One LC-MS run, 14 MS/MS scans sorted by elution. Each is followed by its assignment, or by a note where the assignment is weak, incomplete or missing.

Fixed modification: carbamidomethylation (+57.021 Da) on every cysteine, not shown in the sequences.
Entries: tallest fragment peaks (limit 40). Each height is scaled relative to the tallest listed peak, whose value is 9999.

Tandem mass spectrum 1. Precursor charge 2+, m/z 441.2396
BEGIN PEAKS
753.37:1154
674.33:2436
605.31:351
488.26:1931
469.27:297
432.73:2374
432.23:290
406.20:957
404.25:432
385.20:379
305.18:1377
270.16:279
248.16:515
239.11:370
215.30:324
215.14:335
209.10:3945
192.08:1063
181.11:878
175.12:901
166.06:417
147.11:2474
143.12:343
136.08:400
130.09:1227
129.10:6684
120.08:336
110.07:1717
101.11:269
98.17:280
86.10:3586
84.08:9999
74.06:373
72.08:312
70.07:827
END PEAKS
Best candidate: KSDFVGTK
Posterior probability: 99%
PTMs: none
Matched intensity: 55%
Source protein: phosphoglucomutase (alpha-D-glucose-1,6-bisphosphate-dependent) (100124235, A0A7M7LMW8)
Stretches of unproven order: S2-F4
Peak assignments:
m/z 72.08: V immonium
m/z 74.06: T immonium
m/z 84.08: K-NH3 immonium
m/z 101.11: a1
m/z 120.08: F immonium
m/z 129.10: y1-H2O
m/z 130.09: y1-NH3
m/z 147.11: y1
m/z 248.16: y2
m/z 305.18: y3
m/z 404.25: y4
m/z 432.73: precursor-NH3++
m/z 753.37: y7

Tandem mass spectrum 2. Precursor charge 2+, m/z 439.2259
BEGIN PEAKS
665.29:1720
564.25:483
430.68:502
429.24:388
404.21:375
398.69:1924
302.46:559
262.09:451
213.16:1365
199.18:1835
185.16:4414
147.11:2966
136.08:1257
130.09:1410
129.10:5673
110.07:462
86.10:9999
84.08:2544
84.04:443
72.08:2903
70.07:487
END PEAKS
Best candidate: IVTCAADK
Posterior probability: 99%
PTMs: only the fixed ones
Matched intensity: 81%
Source protein: Actin-related protein 2/3 complex subunit (100118079, A0A7M7M205)
Stretches of unproven order: I1-V2, A5-D7
Peak assignments:
m/z 72.08: V immonium
m/z 84.08: K-NH3 immonium
m/z 86.10: L/I immonium
m/z 129.10: y1-H2O
m/z 130.09: y1-NH3
m/z 147.11: y1
m/z 185.16: a2
m/z 213.16: b2
m/z 262.09: internal TC
m/z 404.21: y4
m/z 564.25: y5
m/z 665.29: y6

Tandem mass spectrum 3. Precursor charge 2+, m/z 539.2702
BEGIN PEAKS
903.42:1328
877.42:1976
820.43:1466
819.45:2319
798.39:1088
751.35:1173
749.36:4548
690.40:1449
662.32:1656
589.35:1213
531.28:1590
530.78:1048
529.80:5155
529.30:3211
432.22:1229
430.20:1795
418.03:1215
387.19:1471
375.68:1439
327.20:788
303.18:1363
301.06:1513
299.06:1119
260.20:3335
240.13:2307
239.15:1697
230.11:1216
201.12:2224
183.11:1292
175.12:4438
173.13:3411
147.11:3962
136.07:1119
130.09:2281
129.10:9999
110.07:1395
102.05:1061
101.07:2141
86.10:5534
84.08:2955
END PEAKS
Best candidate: VTQSMVEQR
Posterior probability: 99%
PTMs: none
Matched intensity: 33%
Stretches of unproven order: V1-T2
Peak assignments:
m/z 101.07: Q immonium
m/z 102.05: E immonium
m/z 173.13: a2
m/z 175.12: y1
m/z 183.11: b2-H2O
m/z 201.12: b2
m/z 303.18: y2
m/z 430.20: y7-H2O++
m/z 432.22: y3
m/z 531.28: y4
m/z 662.32: y5
m/z 749.36: y6
m/z 877.42: y7
m/z 903.42: b8

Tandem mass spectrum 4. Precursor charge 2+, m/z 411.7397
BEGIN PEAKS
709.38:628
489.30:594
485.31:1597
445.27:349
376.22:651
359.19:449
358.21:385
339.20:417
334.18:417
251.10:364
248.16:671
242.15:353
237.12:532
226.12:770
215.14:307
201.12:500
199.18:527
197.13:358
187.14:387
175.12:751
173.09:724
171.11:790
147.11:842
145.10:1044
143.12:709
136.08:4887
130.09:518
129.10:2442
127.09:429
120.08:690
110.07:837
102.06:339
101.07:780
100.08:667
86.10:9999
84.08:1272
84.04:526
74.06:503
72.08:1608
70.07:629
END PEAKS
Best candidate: LGYIQTK
Posterior probability: 99%
PTMs: none
Matched intensity: 66%
Stretches of unproven order: none
Peak assignments:
m/z 74.06: T immonium
m/z 84.04: Q-NH3 immonium
m/z 84.08: K-NH3 immonium
m/z 86.10: L/I immonium
m/z 101.07: Q immonium
m/z 129.10: y1-H2O
m/z 130.09: y1-NH3
m/z 136.08: Y immonium
m/z 143.12: a2
m/z 147.11: y1
m/z 171.11: b2
m/z 242.15: internal IQ
m/z 248.16: y2
m/z 334.18: b3
m/z 358.21: y3-H2O
m/z 359.19: y3-NH3
m/z 376.22: y3
m/z 489.30: y4
m/z 709.38: y6

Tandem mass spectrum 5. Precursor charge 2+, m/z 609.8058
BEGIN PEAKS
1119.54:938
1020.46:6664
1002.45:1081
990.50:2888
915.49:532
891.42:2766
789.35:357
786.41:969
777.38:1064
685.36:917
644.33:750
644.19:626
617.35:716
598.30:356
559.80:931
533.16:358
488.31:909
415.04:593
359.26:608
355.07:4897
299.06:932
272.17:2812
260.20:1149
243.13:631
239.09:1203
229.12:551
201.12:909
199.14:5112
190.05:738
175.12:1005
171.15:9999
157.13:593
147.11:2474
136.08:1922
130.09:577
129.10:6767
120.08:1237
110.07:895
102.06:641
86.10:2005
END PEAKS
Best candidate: VVENCEEVLK
Posterior probability: 99%
PTMs: only the fixed ones
Matched intensity: 64%
Stretches of unproven order: none
Peak assignments:
m/z 86.10: L/I immonium
m/z 102.06: E immonium
m/z 129.10: y1-H2O
m/z 130.09: y1-NH3
m/z 147.11: y1
m/z 171.15: a2
m/z 199.14: b2
m/z 201.12: internal VE-CO
m/z 229.12: internal VE
m/z 260.20: y2
m/z 359.26: y3
m/z 488.31: y4
m/z 533.16: internal ENCE
m/z 617.35: y5
m/z 777.38: y6
m/z 891.42: y7
m/z 1002.45: y8-H2O
m/z 1020.46: y8
m/z 1119.54: y9

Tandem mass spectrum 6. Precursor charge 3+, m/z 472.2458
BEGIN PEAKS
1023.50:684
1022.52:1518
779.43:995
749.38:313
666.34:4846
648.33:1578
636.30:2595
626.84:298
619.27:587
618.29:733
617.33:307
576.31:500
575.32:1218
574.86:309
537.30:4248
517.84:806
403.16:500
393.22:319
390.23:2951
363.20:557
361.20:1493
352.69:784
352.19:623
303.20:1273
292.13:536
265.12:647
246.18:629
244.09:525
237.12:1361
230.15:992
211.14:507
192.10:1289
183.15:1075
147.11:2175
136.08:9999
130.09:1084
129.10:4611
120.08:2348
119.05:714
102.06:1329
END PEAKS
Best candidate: YTKNELEFSGVK
Posterior probability: 99%
PTMs: none
Matched intensity: 80%
Source protein: Uncharacterized protein (A0A7M7TCF4)
Stretches of unproven order: Y1-T2, N4-E5
Peak assignments:
m/z 102.06: E immonium
m/z 120.08: F immonium
m/z 129.10: y1-H2O
m/z 130.09: y1-NH3
m/z 136.08: Y immonium
m/z 147.11: y1
m/z 230.15: internal TK
m/z 237.12: a2
m/z 244.09: internal NE
m/z 246.18: y2
m/z 265.12: b2
m/z 292.13: internal FSG
m/z 303.20: y3
m/z 390.23: y4
m/z 537.30: y5
m/z 617.33: y11-H2O++
m/z 618.29: b5-H2O
m/z 619.27: b5-NH3
m/z 636.30: b5
m/z 648.33: y6-H2O
m/z 666.34: y6
m/z 749.38: b6
m/z 779.43: y7
m/z 1022.52: y9

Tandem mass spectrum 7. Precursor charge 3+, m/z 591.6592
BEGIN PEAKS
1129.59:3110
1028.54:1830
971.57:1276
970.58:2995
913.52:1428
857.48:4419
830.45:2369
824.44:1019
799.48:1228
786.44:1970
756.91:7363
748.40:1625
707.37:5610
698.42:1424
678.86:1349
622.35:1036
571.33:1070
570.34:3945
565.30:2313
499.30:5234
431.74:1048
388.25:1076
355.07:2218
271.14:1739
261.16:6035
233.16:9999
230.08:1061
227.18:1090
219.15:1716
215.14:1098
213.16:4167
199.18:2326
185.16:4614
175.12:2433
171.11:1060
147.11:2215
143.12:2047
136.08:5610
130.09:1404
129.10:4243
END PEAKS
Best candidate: IFVGNLTDNTKAPQVR
Posterior probability: 99%
PTMs: none
Matched intensity: 55%
Stretches of unproven order: N5-L6, P13-V15
Peak assignments:
m/z 175.12: y1
m/z 215.14: internal LT
m/z 233.16: a2
m/z 261.16: b2
m/z 271.14: internal VGN
m/z 499.30: y4
m/z 565.30: y10++
m/z 570.34: y5
m/z 678.86: y12++
m/z 698.42: y6
m/z 707.37: y13++
m/z 748.40: y14-NH3++
m/z 756.91: y14++
m/z 799.48: y7
m/z 830.45: y15++
m/z 913.52: y8
m/z 1028.54: y9
m/z 1129.59: y10

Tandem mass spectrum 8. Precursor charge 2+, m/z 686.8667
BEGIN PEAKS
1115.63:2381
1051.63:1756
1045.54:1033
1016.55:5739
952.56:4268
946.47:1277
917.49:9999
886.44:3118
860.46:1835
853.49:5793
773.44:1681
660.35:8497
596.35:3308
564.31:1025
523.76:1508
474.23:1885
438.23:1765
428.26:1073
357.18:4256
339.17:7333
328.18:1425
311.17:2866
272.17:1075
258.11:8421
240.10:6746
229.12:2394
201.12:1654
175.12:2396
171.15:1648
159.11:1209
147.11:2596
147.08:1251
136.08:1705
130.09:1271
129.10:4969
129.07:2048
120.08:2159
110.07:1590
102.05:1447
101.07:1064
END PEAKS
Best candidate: EQVVGSLPQM(ox)IR
Posterior probability: 99%
PTMs: oxidation on M10
Matched intensity: 66%
Source protein: Exportin-2 (100123062, A0A7M7G7W3)
Stretches of unproven order: E1-Q2, S6-L7, P8-I11
Peak assignments:
m/z 101.07: Q immonium
m/z 102.05: a1
m/z 175.12: y1
m/z 201.12: internal SL
m/z 240.10: b2-H2O
m/z 258.11: b2
m/z 339.17: b3-H2O
m/z 357.18: b3
m/z 438.23: b4-H2O
m/z 596.35: y5-CH4SO
m/z 660.35: y5
m/z 853.49: y8-CH4SO
m/z 860.46: y7
m/z 917.49: y8
m/z 952.56: y9-CH4SO
m/z 1016.55: y9
m/z 1051.63: y10-CH4SO
m/z 1115.63: y10

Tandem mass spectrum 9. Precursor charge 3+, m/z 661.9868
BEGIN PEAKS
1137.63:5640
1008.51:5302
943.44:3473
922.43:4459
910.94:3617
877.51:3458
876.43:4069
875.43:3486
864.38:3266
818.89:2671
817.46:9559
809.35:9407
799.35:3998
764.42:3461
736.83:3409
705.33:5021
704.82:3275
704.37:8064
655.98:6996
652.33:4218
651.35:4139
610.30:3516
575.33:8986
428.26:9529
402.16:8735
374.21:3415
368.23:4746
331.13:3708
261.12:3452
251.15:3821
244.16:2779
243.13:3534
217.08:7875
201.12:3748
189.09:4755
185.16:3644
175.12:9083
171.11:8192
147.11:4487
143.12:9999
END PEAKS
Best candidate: VAIDLHMVEIM(ox)EM(ox)QHR
Posterior probability: 70%
Close rivals: VAIDLHM(ox)VEIM(ox)EMQHR (10%); VAIDLHM(ox)VEIMEM(ox)QHR (5%)
These differ only in where the modification sits.
Source protein: T-complex protein 1 subunit zeta (100116924, A0A7M7G7V0)
Peak assignments under the best match:
m/z 143.12: a2
m/z 171.11: b2
m/z 175.12: y1
m/z 655.98: precursor-H2O+++
m/z 704.82: y11-CH4SO++
m/z 736.83: y11++
m/z 799.35: y6-CH4SO
m/z 1008.51: b9

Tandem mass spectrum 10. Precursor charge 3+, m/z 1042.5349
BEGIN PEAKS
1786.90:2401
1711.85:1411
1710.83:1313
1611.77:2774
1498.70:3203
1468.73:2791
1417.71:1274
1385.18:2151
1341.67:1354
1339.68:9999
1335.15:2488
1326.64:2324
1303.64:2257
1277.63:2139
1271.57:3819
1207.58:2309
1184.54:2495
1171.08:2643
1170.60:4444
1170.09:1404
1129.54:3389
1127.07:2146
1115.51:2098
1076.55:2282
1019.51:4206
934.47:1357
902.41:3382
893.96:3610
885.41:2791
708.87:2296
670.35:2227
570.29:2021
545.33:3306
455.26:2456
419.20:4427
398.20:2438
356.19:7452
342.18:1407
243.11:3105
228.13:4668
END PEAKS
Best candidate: KLNYRPTWEVELQEPISGNYYPVTTK
Posterior probability: 60%
Peak assignments:
m/z 545.33: y5
m/z 670.35: y12++
m/z 708.87: b11++
m/z 893.96: b14++
m/z 1127.07: y19++
m/z 1129.54: y10
m/z 1170.60: b9-H2O
m/z 1339.68: y12
m/z 1468.73: y13
m/z 1786.90: b14

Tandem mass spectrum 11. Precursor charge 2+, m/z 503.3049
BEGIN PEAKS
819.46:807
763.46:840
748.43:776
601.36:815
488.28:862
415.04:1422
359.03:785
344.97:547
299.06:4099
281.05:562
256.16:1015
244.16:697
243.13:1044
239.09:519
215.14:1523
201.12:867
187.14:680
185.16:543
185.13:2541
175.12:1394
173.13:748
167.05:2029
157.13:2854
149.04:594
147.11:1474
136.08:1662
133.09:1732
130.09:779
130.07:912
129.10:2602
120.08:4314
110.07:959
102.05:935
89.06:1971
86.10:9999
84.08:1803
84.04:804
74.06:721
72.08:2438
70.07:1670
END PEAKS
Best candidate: EIKDFLLK
Posterior probability: 35%
Close rivals: LEYLNILK (20%)
More than one sequence is compatible with the scan.
Peak assignments under the best match:
m/z 84.04: E-H2O immonium
m/z 84.08: K-NH3 immonium
m/z 86.10: L/I immonium
m/z 102.05: a1
m/z 120.08: F immonium
m/z 129.10: y1-H2O
m/z 130.09: y1-NH3
m/z 147.11: y1
m/z 215.14: a2
m/z 243.13: b2
m/z 763.46: y6

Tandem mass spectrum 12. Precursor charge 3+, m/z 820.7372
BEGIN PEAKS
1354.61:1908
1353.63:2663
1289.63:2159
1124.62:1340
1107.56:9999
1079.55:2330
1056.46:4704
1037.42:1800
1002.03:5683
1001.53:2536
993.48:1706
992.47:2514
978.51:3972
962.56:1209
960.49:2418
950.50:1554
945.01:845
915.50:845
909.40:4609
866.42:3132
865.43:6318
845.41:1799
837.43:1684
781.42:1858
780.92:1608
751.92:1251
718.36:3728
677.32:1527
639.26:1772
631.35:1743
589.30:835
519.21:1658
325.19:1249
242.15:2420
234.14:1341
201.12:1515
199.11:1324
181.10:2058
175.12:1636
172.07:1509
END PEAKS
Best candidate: RVGNAGYFIEPTVFGNVTDEM(ox)K
Posterior probability: 90%
PTMs: oxidation on M21
Matched intensity: 54%
Source protein: Aldehyde dehydrogenase domain-containing protein (A0A7M7QWC3)
Stretches of unproven order: R1-Y7, P11-V13, G15-V17, T18-K22
Peak assignments:
m/z 172.07: internal GN
m/z 181.10: internal PT-H2O
m/z 199.11: internal PT
m/z 201.12: internal TV
m/z 639.26: y5
m/z 677.32: y12++
m/z 718.36: b7
m/z 837.43: a8
m/z 865.43: b8
m/z 909.40: y8
m/z 978.51: b9
m/z 992.47: y9-CH4SO
m/z 1056.46: y9
m/z 1107.56: b10
m/z 1289.63: y12-CH4SO
m/z 1353.63: y12

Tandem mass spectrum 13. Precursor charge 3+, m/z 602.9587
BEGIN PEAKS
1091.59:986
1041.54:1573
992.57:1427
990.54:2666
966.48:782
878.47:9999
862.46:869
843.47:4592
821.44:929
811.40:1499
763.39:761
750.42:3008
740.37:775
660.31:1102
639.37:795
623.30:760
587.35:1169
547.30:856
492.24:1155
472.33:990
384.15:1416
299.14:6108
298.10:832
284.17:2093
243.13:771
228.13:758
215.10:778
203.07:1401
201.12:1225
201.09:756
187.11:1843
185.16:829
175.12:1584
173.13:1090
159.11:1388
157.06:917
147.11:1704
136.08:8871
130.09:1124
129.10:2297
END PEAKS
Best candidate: (ac)-ASDTANNTFGFELLHK
Posterior probability: 90%
PTMs: acetylation on the N-terminus
Matched intensity: 24%
Source protein: Proteasome inhibitor PI31 subunit (100122261, A0A7M7G7Z4)
Stretches of unproven order: A1-S2, D3-N7, G10-F11, E12-L14
Peak assignments:
m/z 129.10: y1-H2O
m/z 130.09: y1-NH3
m/z 147.11: y1
m/z 201.09: b2
m/z 284.17: y2
m/z 298.10: b3-H2O
m/z 639.37: y5
m/z 843.47: y7
m/z 990.54: y8
m/z 1091.59: y9

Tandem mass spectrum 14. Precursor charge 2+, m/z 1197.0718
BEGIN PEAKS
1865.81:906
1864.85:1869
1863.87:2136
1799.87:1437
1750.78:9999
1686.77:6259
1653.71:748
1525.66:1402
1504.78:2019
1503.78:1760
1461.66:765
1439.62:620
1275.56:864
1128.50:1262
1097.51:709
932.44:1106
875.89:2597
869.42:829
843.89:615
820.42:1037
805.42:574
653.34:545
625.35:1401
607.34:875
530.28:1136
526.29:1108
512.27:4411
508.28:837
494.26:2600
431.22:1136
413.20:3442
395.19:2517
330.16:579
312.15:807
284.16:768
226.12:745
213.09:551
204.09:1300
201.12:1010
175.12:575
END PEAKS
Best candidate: ETVTVLPGASYFGSDESFAM(ox)IR
Posterior probability: 99%
PTMs: oxidation on M20
Matched intensity: 71%
Source protein: Succinyl-CoA:3-ketoacid-coenzyme A transferase (A0A7M7LMG6)
Stretches of unproven order: E1-V3, G8-A9, S10-Y11, G13-D15, E16-S17, F18-I21
Peak assignments:
m/z 175.12: y1
m/z 201.12: internal TV
m/z 213.09: b2-H2O
m/z 226.12: internal PGA
m/z 312.15: b3-H2O
m/z 330.16: b3
m/z 413.20: b4-H2O
m/z 431.22: b4
m/z 512.27: b5-H2O
m/z 530.28: b5
m/z 625.35: b6-H2O
m/z 653.34: y5
m/z 805.42: y7-CH4SO
m/z 843.89: y16-CH4SO++
m/z 869.42: y7
m/z 875.89: y16++
m/z 932.44: y17++
m/z 1128.50: y10
m/z 1275.56: y11
m/z 1461.66: y13-CH4SO
m/z 1525.66: y13
m/z 1653.71: y15
m/z 1686.77: y16-CH4SO
m/z 1750.78: y16
m/z 1799.87: y17-CH4SO
m/z 1863.87: y17

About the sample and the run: The sample was sourced from Nasonia vitripennis. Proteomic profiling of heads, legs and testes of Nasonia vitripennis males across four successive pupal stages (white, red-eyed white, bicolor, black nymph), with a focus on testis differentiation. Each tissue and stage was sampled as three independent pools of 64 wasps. Proteolytic enzyme: trypsin. Source instrument: Q Exactive HF.